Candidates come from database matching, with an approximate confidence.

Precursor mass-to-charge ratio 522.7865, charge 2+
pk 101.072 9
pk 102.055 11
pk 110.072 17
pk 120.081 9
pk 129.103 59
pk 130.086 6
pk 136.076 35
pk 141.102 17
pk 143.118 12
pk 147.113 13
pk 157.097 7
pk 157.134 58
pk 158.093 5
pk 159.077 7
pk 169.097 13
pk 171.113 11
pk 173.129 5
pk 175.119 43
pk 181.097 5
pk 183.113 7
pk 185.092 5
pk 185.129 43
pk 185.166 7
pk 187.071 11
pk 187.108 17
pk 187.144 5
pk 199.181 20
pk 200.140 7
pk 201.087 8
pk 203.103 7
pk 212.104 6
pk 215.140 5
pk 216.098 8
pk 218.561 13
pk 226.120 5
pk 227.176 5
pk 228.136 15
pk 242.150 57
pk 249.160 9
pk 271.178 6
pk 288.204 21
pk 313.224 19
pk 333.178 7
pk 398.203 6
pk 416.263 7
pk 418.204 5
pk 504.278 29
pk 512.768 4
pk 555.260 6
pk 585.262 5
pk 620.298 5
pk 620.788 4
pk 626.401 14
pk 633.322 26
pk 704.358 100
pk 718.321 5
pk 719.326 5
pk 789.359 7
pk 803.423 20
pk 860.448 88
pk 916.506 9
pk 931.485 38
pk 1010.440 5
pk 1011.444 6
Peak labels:
175.12 y(1)
288.20 y(2)
504.28 y(4)
633.32 y(5)
704.36 y(6)
803.42 y(7)
860.45 y(8)
931.49 y(9)
185.13 b(2)
242.15 b(3)
158.09 y(1)-NH3
271.18 y(2)-NH3
157.13 a(2)
129.10 int(GV-CO)
143.12 int(VA-CO)
157.10 int(GV)
171.11 int(VA)
201.09 int(AE)
228.14 int(AGV)
102.06 imm E
Possible identities:
1) LAGVAESEIR, high
PTMs: none
Theoretical neutral mass: 1043.5611 Da
Precursor mass error: -2.6 ppm
Matched intensity: 63%
Residues the ladder does not order: S7-E8

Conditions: Digestion was done with trypsin. For these measurements the instrument was Q Exactive.